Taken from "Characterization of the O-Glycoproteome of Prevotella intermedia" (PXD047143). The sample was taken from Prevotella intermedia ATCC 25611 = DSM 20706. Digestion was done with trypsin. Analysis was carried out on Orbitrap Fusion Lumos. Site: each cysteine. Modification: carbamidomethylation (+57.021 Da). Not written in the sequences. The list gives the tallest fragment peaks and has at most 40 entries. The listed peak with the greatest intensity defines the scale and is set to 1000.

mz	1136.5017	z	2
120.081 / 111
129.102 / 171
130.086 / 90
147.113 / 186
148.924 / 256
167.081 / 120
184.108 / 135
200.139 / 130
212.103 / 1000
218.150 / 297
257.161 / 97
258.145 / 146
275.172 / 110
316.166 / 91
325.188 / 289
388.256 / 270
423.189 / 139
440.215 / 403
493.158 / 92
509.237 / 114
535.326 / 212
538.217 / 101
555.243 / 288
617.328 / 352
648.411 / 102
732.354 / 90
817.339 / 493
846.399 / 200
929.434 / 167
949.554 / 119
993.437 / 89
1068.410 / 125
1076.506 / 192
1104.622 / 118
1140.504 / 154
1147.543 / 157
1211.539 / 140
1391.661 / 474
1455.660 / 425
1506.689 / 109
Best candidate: PNIDDFDPFAFM[Oxidation]NDGGDIQK
Estimated confidence: very strong, 99%
Mods: oxidation on M12
Theoretical neutral mass: 2270.9790 Da
Intensity explained: 81%
Bonds covered: 14 of 19
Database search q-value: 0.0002
Measured neutral mass: 2270.989 Da
Stretches of unproven order: P1-N2, F6-D7, P8-F9, G15-D17
Peak identities: b2 (212.103), b7 (817.339), y13-CH4SO (1391.661), y13 (1455.660), b4 (440.215), y6 (617.328), b3 (325.188), b5 (555.243), y3 (388.256), y8 (846.399), y10-CH4SO (1076.506), y1 (147.113), y1-H2O (129.102), y9-CH4SO (929.434), y11-CH4SO (1147.543), y10 (1140.504), y2-NH3 (258.145), y11 (1211.539), b4-NH3 (423.189), a2 (184.108), Imm-F (120.081), y2 (275.172), y14-CH4SO (1506.689), b5-NH3 (538.217), y2-H2O (257.161), internal-DDFD (493.158), internal-PFA (316.166), y7 (732.354), y1-NH3 (130.086), y9 (993.437)